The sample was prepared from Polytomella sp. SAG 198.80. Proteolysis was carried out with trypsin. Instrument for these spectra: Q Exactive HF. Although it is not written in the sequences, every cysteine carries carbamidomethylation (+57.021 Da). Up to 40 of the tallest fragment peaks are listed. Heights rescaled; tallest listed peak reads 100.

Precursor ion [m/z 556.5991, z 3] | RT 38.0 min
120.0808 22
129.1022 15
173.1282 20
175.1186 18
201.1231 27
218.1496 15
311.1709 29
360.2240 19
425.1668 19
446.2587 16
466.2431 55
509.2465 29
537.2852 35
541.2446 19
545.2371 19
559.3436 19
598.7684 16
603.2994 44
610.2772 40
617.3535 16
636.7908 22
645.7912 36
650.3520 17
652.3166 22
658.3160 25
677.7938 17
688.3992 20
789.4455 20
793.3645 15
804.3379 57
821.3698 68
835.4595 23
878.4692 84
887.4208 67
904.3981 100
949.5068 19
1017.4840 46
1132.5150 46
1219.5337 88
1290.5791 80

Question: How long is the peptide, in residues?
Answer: 14 residues.

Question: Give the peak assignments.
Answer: [(120.0808, "F immonium"), (173.1282, "a2"), (175.1186, "y1"), (201.1231, "b2"), (466.2431, "y4"), (509.2465, "y8-CH4SO 2+"), (541.2446, "y8 2+"), (598.7684, "y9 2+"), (603.2994, "y5"), (677.7938, "y11 2+"), (804.3379, "y6-NH3"), (821.3698, "y6"), (1017.4840, "y8-CH4SO"), (1132.5150, "y9-CH4SO"), (1290.5791, "y11-CH4SO")]

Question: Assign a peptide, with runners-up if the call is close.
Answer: ISLASDLM[Oxidation]W[Dioxidation]HFGSR, probability 90%

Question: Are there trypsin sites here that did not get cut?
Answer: Missed cleavages: none.

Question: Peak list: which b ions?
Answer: b2.

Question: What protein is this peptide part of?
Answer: Mitochondrial import receptor subunit TOM40 (PPAR00522_LOCUS12529, A0A7S0V429, Polytomella parva), residues 242 to 255.

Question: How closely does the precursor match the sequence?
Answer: Calculated m/z 556.5997 implies an error of -1.1 ppm.